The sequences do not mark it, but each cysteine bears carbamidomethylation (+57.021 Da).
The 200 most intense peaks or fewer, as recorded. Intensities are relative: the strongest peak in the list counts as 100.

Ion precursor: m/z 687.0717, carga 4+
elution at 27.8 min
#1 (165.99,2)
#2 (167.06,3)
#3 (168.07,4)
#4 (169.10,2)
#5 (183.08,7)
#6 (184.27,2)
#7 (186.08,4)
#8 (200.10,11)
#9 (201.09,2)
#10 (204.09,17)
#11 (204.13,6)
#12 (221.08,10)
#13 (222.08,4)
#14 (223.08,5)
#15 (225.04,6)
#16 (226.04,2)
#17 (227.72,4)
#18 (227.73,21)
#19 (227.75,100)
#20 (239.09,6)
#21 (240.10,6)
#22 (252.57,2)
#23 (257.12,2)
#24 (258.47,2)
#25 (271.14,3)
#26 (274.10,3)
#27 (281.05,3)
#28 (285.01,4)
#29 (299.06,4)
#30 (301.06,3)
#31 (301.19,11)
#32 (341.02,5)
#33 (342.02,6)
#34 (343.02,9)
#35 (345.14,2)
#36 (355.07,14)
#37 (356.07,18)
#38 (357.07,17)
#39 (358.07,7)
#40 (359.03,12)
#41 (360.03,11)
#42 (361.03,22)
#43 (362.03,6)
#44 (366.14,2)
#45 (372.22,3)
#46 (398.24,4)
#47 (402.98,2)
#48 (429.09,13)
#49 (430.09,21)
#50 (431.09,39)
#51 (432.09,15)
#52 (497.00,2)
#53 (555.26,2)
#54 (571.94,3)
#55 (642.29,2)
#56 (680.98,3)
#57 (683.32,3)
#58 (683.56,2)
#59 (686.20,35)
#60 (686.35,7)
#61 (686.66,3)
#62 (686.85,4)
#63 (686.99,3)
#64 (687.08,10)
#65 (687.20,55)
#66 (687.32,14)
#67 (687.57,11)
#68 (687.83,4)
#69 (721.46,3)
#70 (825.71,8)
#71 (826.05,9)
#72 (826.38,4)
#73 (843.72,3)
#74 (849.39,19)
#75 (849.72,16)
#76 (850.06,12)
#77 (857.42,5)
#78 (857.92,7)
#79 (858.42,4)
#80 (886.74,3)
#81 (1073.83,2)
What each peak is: 204.13 is y2 +GK, 301.19 is y3 +P, 372.22 is y4 +A, 825.71 is y25³⁺, 849.39 is y26³⁺ +A, 200.10 is b2 +AQ, 271.14 is b3 +A, 183.08 is b2-NH3, 826.05 is y25³⁺ iso1, 826.38 is y25³⁺ iso2, 849.72 is y26³⁺ iso1, 850.06 is y26³⁺ iso2
Peptide matches:
1) AQASGSSHCGPNLSHPDDSGLNALAPGK (confidence 0.60)
Measured neutral mass: 2744.258 Da

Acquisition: Digestion of the proteins employed trypsin. Fragmentation technique: HCD.